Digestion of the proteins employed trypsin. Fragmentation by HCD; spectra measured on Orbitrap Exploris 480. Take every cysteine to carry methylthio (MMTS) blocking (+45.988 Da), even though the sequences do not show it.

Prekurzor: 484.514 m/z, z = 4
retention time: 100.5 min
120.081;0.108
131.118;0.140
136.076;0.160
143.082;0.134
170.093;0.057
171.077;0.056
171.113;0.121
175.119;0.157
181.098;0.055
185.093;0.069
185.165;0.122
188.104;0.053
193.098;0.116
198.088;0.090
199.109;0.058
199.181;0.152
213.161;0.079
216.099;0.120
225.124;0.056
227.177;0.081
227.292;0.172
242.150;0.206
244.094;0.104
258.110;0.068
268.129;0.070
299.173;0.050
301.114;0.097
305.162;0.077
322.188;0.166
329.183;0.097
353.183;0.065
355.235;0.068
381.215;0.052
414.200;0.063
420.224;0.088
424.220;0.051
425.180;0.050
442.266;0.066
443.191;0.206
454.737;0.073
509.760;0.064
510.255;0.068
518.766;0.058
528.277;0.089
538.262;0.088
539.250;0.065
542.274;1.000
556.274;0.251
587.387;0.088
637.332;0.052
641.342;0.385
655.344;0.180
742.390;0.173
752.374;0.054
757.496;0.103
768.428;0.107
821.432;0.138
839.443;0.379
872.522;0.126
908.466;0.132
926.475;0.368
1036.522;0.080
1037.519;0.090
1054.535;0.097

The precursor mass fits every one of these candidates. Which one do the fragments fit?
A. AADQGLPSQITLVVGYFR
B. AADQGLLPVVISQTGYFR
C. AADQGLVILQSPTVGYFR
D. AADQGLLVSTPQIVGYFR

C fits best.

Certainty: near certain, 99%
Fragment annotation:
120.081  Imm-F
136.076  Imm-Y
143.082  b2
171.113  int GL
175.119  y1
181.098  int PT-18
185.093  int SP
185.165  int LV-28
188.104  int QS-28
198.088  int QS-18
199.109  int PT
199.181  int IL-28
213.161  int LV
216.099  int QS
227.177  int IL
242.150  int LQ
244.094  int DQ
258.110  b3
299.173  int QGL
301.114  int DQG
305.162  y2-17
322.188  y2
329.183  int LQS
355.235  int ILQ
414.200  int DQGL
420.224  y7^2+
425.180  b5-18
442.266  int ILQS
443.191  b5
454.737  y8-18^2+
518.766  y9-18^2+
528.277  a6
538.262  b6-18
539.250  b6-17
542.274  y4
556.274  b6
637.332  b7-18
641.342  y5
655.344  b7
742.390  y6
768.428  b8
821.432  y7-18
839.443  y7
908.466  y8-18
926.475  y8
1036.522  y9-18
1037.519  y9-18 M+1
1054.535  y9